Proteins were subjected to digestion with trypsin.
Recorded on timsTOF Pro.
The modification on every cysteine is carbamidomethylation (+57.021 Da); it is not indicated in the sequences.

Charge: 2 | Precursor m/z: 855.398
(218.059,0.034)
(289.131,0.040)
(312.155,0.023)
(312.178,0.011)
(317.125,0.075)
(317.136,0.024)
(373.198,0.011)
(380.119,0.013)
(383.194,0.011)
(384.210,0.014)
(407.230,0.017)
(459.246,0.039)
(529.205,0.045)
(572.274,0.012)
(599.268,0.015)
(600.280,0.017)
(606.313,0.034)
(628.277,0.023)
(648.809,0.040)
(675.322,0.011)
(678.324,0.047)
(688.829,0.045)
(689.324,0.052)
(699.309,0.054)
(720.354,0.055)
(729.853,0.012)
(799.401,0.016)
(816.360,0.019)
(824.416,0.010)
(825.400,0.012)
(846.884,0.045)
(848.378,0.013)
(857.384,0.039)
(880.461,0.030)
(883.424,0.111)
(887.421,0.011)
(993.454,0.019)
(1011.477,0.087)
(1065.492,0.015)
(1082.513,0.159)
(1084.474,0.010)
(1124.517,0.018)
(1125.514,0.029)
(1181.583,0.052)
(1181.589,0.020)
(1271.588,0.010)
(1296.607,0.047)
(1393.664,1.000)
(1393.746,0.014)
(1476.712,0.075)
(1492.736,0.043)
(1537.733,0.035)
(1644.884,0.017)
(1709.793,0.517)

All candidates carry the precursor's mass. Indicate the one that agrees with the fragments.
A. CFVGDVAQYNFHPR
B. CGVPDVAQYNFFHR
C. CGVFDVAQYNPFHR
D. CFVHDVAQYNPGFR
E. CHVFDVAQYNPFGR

B

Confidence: firm, 99%
Assigned peaks:
312.18 → y2
459.25 → y3
606.31 → y4
720.35 → y5
883.42 → y6
1011.48 → y7
1082.51 → y8
1181.58 → y9
1296.61 → y10
648.81 → y10^2
1393.66 → y11
1492.74 → y12
218.06 → b2
317.13 → b3
529.21 → b5
628.28 → b6
699.31 → b7
1065.49 → y8-NH3
688.83 → y11-NH3^2
289.13 → a3
600.28 → a6
846.88 → p-NH3^2
312.16 → internal VPD
383.19 → internal PDVA